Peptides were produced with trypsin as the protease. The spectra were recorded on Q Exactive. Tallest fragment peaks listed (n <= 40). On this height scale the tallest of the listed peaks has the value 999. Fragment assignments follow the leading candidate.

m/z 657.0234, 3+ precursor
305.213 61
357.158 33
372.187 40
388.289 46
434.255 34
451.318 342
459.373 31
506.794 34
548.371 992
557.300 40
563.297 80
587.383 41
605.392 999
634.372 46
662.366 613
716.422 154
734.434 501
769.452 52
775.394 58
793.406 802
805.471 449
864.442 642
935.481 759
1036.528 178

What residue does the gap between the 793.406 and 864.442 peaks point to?
For a gap of 71.036, the match is alanine (A), with residue mass 71.037.

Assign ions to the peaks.
y1 = 451.318, y2 = 548.371, y3 = 605.392, y4 = 734.434, y5 = 805.471, b1 = 434.255, b2 = 563.297, b3 = 662.366, b4 = 793.406, b5 = 864.442, b6 = 935.481, b7 = 1036.528, y3-H2O = 587.383, y4-H2O = 716.422, b4-H2O = 775.394, a3 = 634.372, internal AATQ = 372.187, intact tag = 305.213

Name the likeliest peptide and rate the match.
  (+304.21)-EEVMAATQAEGPK(+304.21) (0.99)